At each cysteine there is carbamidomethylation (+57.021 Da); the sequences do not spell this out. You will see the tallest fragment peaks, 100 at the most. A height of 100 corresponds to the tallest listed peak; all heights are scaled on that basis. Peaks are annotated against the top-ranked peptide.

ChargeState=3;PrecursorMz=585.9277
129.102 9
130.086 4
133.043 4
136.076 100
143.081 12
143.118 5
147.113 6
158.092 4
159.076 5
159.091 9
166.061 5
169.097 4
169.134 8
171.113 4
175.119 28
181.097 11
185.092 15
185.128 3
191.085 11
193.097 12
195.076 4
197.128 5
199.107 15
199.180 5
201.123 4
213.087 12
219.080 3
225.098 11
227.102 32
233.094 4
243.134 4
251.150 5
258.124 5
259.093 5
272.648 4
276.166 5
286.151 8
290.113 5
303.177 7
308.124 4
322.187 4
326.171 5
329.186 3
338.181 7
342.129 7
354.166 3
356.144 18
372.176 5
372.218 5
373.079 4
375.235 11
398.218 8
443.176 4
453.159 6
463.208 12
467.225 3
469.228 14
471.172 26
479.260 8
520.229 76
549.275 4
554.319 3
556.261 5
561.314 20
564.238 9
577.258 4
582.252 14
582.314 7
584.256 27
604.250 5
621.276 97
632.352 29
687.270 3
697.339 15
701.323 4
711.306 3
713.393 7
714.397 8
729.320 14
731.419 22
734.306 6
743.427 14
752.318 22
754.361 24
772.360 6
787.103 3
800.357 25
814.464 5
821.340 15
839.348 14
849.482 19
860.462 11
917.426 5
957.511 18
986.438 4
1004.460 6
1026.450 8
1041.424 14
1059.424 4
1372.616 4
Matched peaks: y_1 at 175.12, y_2 at 303.18, y_3 at 463.21, y_4 at 520.23, y_5 at 621.28, y_6 at 752.32, y_7 at 839.35, y_9 at 1059.42, b_2 at 213.09, b_3 at 342.13, b_4 at 471.17, b_5 at 584.26, b_6 at 697.34, b_7 at 754.36, b_8 at 917.43, b_9 at 1004.46, y_1-NH3 at 158.09, y_2-NH3 at 286.15, y_5-NH3 at 604.25, y_6-H2O at 734.31, y_7-H2O at 821.34, y_9-H2O at 1041.42, b_2-H2O at 195.08, b_4-H2O at 453.16, b_9-H2O at 986.44, a_2 at 185.09, a_4 at 443.18, a_5 at 556.26, internal LG-CO at 143.12, internal TG at 159.08, internal LG at 171.11, internal SM-CO at 191.09, internal PE-CO at 199.11, internal SM at 219.08, internal PE at 227.10, internal MT at 233.09, internal EL at 243.13, internal EE at 259.09, internal GYS-H2O at 290.11, internal GYS at 308.12, internal EEL-H2O at 354.17, internal PEE at 356.14, internal EEL at 372.18, internal PEEL at 469.23, internal PEELL at 582.31, imm C(cam) at 133.04, imm Y at 136.08
Matches:
1) DPEELLGYSMTGCQR - 0.99
Mods: only the fixed ones
Chemical formula: C72H114N20O27S2
Calculated monoisotopic mass: 1754.7604 Da
Precursor error: +0.5 ppm
Matched intensity: 62%
Precursor neutral mass: 1754.761 Da
Stretches of unproven order: D1-P2
Another precursor seems to contribute: SHIEDFAPEVAWVTR (3+), giving b_2 at 225.10, y_2 at 276.17, b_3 at 338.18, y_3 at 375.24, b_4 at 467.23, y_4 at 561.31, b_5 at 582.25, y_5 at 632.35, b_6 at 729.32, y_6 at 731.42, b_7 at 800.36, y_7 at 860.46, y_8 at 957.51, b_9 at 1026.45

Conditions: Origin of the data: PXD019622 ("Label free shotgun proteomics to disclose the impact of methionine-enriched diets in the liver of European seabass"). Species: Dicentrarchus labrax. Experimental condition: material: liver; time: 85 days of feeding. The proteins had been digested by trypsin. MS instrument: Q Exactive.